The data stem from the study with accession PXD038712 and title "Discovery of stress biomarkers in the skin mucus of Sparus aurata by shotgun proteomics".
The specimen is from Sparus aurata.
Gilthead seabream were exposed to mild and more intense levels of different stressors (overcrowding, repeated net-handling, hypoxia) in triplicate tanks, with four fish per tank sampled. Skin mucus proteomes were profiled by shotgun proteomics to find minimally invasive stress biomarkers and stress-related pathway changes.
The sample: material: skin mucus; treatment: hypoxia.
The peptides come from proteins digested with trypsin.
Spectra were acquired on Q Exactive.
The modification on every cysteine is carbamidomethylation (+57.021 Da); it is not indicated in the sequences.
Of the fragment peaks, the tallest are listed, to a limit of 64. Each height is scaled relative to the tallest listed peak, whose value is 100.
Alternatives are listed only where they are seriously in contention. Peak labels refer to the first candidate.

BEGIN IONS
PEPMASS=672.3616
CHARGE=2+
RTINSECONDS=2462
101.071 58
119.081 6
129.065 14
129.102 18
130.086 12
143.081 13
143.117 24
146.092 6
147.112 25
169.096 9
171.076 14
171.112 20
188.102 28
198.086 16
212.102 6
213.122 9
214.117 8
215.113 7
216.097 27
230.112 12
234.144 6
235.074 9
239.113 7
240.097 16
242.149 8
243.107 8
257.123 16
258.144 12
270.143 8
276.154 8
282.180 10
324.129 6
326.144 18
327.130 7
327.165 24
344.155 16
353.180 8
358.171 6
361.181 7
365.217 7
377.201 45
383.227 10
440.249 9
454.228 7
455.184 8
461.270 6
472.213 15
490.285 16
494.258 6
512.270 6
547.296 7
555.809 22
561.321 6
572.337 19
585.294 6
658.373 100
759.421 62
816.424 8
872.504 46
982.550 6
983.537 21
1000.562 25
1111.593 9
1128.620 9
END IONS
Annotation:
- imm. Q, 101.07
- y1-H2O, 129.10
- y1-NH3, 130.09
- y1, 147.11
- internal PA, 169.10
- a2, 188.10
- b2-H2O, 198.09
- internal TQ-H2O, 212.10
- b2, 216.10
- internal TQ, 230.11
- internal QL, 242.15
- internal QQ, 257.12
- y2-H2O, 258.14
- internal TPA, 270.14
- y2, 276.15
- internal PAI, 282.18
- b3-H2O, 326.14
- b3-NH3, 327.13
- b3, 344.16
- internal TQQ, 358.17
- y3, 377.20
- internal LTPA, 383.23
- internal QLTP, 440.25
- b4-NH3, 455.18
- b4, 472.21
- y4, 490.29
- internal PAITE, 512.27
- y10-H2O++, 555.81
- y5, 561.32
- b5, 585.29
- y6, 658.37
- y7, 759.42
- y8, 872.50
- y9-H2O, 982.55
- y9-NH3, 983.54
- y9, 1000.56
- y10-NH3, 1111.59
- y10, 1128.62
Possible peptides:
  NTQQLTPAITEK	99%
Modified residues: none | Formula: C57H98N16O21 | Calculated mass: 1342.7092 Da | Precursor error: -0.4 ppm | Matched intensity: 73% | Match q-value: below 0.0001 | Measured neutral mass: 1342.709 Da